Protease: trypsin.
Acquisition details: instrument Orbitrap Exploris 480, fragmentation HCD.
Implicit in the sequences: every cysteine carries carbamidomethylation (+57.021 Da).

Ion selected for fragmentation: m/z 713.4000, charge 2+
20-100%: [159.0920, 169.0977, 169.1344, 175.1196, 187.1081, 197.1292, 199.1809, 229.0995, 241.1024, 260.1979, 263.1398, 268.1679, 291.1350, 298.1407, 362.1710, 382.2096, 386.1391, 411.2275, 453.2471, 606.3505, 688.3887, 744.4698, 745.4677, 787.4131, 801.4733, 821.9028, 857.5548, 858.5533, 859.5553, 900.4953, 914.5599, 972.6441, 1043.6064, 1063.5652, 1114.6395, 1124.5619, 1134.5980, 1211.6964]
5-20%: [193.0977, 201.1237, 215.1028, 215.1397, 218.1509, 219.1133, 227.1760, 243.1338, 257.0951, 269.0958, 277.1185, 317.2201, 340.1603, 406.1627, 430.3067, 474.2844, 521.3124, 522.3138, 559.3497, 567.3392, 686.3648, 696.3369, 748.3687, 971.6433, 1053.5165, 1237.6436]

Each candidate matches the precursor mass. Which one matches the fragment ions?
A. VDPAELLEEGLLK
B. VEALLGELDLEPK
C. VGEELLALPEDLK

The answer is A, VDPAELLEEGLLK. b and y ion matches: 12 for A, 0 for B and 1 for C.

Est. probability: 0.99
Explained peaks:
mz,ion
187.11,a2
215.10,b2
260.20,y2
298.14,int. PAE
411.23,int. PAEL
430.31,y4
559.35,y5
606.35,y11 2+
688.39,y6
801.47,y7
914.56,y8
1043.61,y9
1053.52,b10
1114.64,y10
1211.70,y11